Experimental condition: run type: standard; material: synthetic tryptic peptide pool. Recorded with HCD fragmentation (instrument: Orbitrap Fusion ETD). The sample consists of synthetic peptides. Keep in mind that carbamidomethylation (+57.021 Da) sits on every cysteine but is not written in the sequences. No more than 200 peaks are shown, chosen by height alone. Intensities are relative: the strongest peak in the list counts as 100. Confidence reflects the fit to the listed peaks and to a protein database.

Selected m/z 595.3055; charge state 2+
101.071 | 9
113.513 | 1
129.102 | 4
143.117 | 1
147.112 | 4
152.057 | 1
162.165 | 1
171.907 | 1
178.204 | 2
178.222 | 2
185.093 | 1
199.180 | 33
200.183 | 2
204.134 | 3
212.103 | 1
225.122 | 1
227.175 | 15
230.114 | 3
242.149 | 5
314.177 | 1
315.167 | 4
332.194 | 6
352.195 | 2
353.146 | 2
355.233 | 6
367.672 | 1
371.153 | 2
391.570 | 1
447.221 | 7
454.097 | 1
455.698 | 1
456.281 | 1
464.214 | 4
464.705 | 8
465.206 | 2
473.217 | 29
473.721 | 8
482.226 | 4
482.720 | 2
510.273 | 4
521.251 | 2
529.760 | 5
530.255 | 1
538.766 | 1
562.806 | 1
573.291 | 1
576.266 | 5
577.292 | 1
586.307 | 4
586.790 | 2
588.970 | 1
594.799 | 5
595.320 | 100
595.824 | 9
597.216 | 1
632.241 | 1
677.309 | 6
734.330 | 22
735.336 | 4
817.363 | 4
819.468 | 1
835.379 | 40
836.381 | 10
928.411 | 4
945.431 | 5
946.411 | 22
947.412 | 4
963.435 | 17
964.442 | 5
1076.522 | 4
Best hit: LLQTGTEDQGK
Confidence: confident
PTMs: none | Elemental formula: C49H84N14O20 | Error: -1.8 ppm | Matched intensity: 65% | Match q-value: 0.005
Identified fragments:
147.112 y1
204.134 y2
332.194 y3
447.221 y4
576.266 y5
677.309 y6
734.330 y7
367.672 y7++
835.379 y8
963.435 y9
482.226 y9++
1076.522 y10
538.766 y10++
227.175 b2
355.233 b3
456.281 b4
129.102 y1-H2O
315.167 y3-NH3
817.363 y8-H2O
945.431 y9-H2O
946.411 y9-NH3
473.217 y9-H2O++
529.760 y10-H2O++
530.255 y10-NH3++
199.180 a2
586.307 precursor-H2O++
586.790 precursor-NH3++
212.103 internal QT-H2O
230.114 internal QT
242.149 internal LQ
101.071 imm. Q
200.183 a2 iso1
473.721 y9-H2O++ iso1
735.336 y7 iso1
836.381 y8 iso1
947.412 y9-NH3 iso1
964.442 y9 iso1